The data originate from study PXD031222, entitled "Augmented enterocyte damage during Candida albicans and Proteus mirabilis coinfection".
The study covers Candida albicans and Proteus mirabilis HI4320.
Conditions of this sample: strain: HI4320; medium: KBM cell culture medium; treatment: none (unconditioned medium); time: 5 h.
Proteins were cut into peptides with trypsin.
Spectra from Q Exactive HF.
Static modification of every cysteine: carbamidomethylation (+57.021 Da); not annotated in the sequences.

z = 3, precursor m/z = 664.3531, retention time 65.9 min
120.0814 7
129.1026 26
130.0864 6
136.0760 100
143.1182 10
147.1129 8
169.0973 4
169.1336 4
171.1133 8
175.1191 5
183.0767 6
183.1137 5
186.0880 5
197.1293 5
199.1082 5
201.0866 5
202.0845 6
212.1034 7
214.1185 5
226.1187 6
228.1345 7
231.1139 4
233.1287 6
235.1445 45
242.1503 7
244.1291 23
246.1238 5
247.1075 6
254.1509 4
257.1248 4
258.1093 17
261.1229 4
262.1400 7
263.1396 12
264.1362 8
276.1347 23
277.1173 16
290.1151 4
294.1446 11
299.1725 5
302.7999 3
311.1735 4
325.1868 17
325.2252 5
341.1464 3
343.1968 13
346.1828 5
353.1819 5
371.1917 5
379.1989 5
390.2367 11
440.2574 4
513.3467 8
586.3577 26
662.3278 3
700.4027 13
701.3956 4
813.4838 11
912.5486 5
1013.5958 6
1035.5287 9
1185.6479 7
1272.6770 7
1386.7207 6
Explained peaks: y1 (147.1129), y2 (262.1400), y3 (390.2367), y5 (586.3577), y6 (700.4027), y7 (813.4838), y8 (912.5486), y9 (1013.5958), y11 (1185.6479), y12 (1272.6770), y13 (1386.7207), b2 (263.1396), y1-H2O (129.1026), y1-NH3 (130.0864), y2-H2O (244.1291), a2 (235.1445), internal PV-CO (169.1336), internal PV (197.1293), internal NS (202.0845), internal NP (212.1034), internal VN (214.1185), internal LN (228.1345), internal NPV (311.1735), internal LNP (325.1868), internal PVK (325.2252), internal VKD (343.1968), Imm-Y (136.0760)
Rank 1: VYSGVVNSGDTVLNPVKDK
Reliability: 99%
Modifications: none
Elemental formula: C87H143N23O30
Error: +0.2 ppm
Matched intensity: 61%
Bonds covered: 12 of 18
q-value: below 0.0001
From protein: Elongation factor G (fusA, B4EYV7)
Neutral mass: 1990.037 Da
Order taken from the database: V1-Y2, S3-V6, G9-D10, P15-V16